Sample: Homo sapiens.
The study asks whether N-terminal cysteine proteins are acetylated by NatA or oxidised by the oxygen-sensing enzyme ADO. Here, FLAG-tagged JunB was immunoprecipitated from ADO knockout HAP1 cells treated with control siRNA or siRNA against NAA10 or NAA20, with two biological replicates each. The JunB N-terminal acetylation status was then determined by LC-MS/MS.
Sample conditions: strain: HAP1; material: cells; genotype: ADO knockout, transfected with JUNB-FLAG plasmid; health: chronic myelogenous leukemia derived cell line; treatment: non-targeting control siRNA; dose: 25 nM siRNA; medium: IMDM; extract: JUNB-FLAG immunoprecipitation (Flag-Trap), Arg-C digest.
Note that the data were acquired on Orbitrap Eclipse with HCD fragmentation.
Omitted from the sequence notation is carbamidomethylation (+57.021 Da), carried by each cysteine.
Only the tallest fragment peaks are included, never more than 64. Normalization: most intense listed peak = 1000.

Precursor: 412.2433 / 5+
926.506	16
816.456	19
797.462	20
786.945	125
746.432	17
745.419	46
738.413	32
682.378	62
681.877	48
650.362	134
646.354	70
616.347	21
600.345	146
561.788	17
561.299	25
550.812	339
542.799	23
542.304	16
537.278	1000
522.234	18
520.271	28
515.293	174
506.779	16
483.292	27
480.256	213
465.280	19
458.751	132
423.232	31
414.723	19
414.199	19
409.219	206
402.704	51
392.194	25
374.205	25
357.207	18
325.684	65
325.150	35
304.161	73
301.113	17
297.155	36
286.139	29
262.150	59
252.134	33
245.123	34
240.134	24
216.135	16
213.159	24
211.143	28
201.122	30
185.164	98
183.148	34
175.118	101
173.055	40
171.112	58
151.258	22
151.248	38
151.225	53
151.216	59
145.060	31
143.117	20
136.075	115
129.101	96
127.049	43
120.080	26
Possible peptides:
* IVGSKPLYVALAQRKEER (0.99)
Modified residues: none; Formula: C92H157N27O26; Error: +0.4 ppm; Cleavages seen: 12 of 17; Species: Homo sapiens; Order taken from the database: I1-V2, G3-K5, Q13-R14, K15-E16
Identified fragments:
- y1, 175.118
- y2, 304.161
- y4, 561.299
- y6^2+, 423.232
- y7^2+, 458.751
- y8^2+, 515.293
- y9^2+, 550.812
- y10^2+, 600.345
- y11^2+, 681.877
- y12^2+, 738.413
- y13^2+, 786.945
- b2, 213.159
- y6-NH3^2+, 414.723
- y8-NH3^2+, 506.779
- a2, 185.164
- int PLY, 374.205
- int QRKE, 542.304
- Y immonium, 136.075
- y11^2+ 13C, 682.378
Apparently also in the isolation window: GDLGAFSR (2+), giving b2 173.055, y2 262.150, b3 286.139, y3 409.219, b5 414.199, y4 480.256, y5 537.278, y6 650.362